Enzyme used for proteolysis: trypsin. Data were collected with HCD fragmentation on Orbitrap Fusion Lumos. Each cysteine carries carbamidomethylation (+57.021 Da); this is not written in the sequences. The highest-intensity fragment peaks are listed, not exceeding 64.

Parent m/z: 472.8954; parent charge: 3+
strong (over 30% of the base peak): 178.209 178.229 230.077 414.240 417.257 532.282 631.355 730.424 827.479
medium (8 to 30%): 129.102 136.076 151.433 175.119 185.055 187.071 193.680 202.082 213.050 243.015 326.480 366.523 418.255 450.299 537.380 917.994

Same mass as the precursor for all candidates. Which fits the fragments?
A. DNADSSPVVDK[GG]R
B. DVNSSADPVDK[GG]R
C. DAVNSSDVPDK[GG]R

Answer: A
Matching the b and y ions to the spectrum gives 8 for A, 4 for B and 4 for C.

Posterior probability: 99%
Ion assignments:
mz,ion
631.36,y4
414.24,y6(2+)
730.42,y5
532.28,y3
827.48,y6
417.26,y2
230.08,b2
213.05,b2-17
187.07,internal AD
175.12,y1
202.08,a2